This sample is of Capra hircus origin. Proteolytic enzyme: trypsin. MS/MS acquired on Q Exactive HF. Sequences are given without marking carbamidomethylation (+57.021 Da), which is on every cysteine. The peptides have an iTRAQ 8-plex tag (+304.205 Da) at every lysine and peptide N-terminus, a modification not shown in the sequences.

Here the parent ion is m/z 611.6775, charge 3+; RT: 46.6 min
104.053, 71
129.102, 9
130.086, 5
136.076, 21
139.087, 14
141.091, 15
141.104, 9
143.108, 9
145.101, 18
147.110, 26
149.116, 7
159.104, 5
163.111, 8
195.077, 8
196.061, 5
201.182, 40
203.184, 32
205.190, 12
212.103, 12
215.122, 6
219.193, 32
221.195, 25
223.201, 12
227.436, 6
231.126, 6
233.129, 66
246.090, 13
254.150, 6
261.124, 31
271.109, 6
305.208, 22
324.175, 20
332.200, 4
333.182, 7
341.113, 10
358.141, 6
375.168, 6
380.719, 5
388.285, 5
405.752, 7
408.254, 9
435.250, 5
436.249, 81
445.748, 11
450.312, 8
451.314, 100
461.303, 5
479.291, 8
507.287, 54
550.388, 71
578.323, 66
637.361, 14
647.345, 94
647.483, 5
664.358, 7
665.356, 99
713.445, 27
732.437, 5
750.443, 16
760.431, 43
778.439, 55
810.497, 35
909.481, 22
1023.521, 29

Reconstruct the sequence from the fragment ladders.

A neutral mass of 1832.011 Da follows from the precursor at m/z 611.6775 with charge 3+.

y series, read from the C-terminus, beginning at water plus a proton (19.018):
y1 451.314: +432.296 = K(+304.21)
y2 550.388: +99.074 = V
y3 713.445: +163.057 = Y
y4 810.497: +97.052 = P
Interval from the last y ion to the full peptide (MH+): 1022.52 = an unassigned stretch

From a start of one proton (1.007), the b ions read from the N-terminal end:
b1 436.249: +435.242 = M with the terminal +304.21
b2 507.287: +71.038 = A
b3 578.323: +71.036 = A
b4 665.356: +87.033 = S
b5 778.439: +113.083 = L/I
b6 909.481: +131.042 = M
b7 1023.521: +114.040 = N

Match: MAASLMNPYVK, calculated mass 1832.015 Da. These steps cannot tell L from I.

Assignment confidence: 99%
Ions assigned:
m/z 104.053: imm M
m/z 136.076: imm Y
m/z 212.103: internal-NP
m/z 233.129: internal-PY-CO
m/z 246.090: internal-MN
m/z 261.124: internal-PY
m/z 405.752: y4++
m/z 408.254: a1
m/z 436.249: b1
m/z 451.314: y1
m/z 479.291: a2
m/z 507.287: b2
m/z 550.388: y2
m/z 578.323: b3
m/z 637.361: a4
m/z 647.345: b4-H2O
m/z 665.356: b4
m/z 713.445: y3
m/z 750.443: a5
m/z 760.431: b5-H2O
m/z 778.439: b5
m/z 810.497: y4
m/z 909.481: b6
m/z 1023.521: b7